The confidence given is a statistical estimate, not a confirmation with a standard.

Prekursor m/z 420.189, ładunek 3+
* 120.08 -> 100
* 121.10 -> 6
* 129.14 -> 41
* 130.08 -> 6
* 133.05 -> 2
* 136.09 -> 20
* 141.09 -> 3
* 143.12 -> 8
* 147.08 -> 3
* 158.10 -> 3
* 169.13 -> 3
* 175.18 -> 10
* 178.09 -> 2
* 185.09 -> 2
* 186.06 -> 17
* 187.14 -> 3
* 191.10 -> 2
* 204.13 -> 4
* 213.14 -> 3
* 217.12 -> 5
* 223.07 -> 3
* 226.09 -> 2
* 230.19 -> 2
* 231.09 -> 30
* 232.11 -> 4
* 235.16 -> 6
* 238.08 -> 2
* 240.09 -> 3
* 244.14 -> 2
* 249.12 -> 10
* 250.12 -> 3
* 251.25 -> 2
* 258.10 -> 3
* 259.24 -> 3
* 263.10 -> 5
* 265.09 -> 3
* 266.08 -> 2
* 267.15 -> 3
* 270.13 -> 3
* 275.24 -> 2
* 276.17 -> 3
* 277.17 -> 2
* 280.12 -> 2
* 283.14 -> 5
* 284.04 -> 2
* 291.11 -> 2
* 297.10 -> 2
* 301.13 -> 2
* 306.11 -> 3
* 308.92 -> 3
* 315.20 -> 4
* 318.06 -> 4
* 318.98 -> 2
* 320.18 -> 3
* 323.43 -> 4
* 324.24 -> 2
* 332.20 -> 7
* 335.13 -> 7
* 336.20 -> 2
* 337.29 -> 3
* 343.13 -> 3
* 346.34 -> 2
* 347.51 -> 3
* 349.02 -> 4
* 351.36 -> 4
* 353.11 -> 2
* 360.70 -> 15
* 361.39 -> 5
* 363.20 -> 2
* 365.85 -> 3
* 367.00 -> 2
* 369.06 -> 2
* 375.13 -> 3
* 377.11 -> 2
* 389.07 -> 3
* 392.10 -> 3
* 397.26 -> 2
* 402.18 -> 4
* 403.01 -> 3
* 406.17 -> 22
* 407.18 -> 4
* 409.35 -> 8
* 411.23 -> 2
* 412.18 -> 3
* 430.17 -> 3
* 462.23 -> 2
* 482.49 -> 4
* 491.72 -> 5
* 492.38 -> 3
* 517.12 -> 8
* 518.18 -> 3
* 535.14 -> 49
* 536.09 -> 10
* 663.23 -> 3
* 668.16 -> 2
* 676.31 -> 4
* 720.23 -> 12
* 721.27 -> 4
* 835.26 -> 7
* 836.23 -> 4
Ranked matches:
- EFFN(+0.98)GKEAC(+57.02)R: very strong
Mods: deamidation on N4 and carbamidomethylation on C9
Formula: C54H79N15O18S
Explained intensity: 39%
Order taken from the database: E1-N4
Explained peaks: 120.08 [immonium F] | 535.14 [y4] | 406.17 [y3] | 360.70 [y6(2+)] | 720.23 [y6] | 249.12 [a2] | 175.18 [y1] | 536.09 [y4 M+1] | 335.13 [y2] | 721.27 [y6 M+1] | 407.18 [y3 M+1] | 663.23 [y5]

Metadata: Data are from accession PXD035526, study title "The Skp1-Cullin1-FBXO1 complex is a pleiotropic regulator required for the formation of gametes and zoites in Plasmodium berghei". The sample was taken from Plasmodium berghei anka. Experimental condition: strain: ANKA; extract: anti-HA co-immunoprecipitation. Fragments were measured at unit resolution, so match them within 0.5 m/z.